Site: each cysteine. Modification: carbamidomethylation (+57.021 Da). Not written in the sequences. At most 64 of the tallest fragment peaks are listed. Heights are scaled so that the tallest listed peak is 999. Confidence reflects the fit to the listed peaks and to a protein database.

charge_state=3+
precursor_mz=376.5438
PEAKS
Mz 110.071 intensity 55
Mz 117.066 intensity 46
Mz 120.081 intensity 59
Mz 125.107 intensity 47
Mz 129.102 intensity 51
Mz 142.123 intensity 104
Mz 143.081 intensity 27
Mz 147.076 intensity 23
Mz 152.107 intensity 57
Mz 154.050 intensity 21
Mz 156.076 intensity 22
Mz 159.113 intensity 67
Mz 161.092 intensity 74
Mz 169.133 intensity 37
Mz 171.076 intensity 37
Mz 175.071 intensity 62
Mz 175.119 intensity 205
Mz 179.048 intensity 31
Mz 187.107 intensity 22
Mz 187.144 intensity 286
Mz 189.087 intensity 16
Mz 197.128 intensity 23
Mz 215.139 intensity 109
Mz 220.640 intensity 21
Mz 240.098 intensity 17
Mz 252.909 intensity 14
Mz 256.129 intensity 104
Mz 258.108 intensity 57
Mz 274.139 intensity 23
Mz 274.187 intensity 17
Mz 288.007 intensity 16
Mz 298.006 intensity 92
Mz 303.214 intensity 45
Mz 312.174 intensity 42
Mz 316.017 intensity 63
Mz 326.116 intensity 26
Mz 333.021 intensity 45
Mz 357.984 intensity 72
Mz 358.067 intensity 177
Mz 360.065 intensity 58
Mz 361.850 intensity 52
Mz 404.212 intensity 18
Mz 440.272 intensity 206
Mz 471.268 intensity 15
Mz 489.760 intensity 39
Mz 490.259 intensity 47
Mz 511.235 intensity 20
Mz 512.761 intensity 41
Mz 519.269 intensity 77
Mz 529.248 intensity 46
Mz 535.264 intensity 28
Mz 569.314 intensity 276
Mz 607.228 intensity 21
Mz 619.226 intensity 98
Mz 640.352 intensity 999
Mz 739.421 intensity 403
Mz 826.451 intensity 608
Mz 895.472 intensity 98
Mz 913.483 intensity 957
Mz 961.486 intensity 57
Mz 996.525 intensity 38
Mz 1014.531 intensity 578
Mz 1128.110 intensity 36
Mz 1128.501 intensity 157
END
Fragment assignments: y1 175.12; y2 303.21; y3 440.27; y3^2 220.64; y4 569.31; y5 640.35; y6 739.42; y7 826.45; y8 913.48; y9 1014.53; b2 215.14; y8-18 895.47; y9-18 996.53; b2-18 197.13; a2 187.14; int(SS-28) 147.08; int(SV-28) 159.11; int(TS-28) 161.09; int(TS-18) 171.08; int(SS) 175.07; int(SV) 187.11; int(TS) 189.09; int(SSV-18) 256.13; int(SSV) 274.14; imm. H 110.07
Rank 1: LTSSVAEHKR
Confidence in the match: confident
Formula: C47H82N16O16 | Monoisotopic mass: 1126.6095 Da | Precursor error: +0.1 ppm | Backbone bonds with an ion: 9 of 9 | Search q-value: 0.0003 | Source protein: Supervillin (Svil, Q8K4L3) | Taxon: Mus musculus | Order not fixed by the main ion series: none

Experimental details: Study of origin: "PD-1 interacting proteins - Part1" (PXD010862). Material from Mus musculus was analysed. Experimental condition: material: CD4+ effector T cells; extract: Strep-Tactin affinity purification of PD-1 complexes. The protein sample was treated with trypsin for digestion. Data acquired on Orbitrap Fusion Lumos. The software merged each recognised isotope cluster into one peak at charge 1.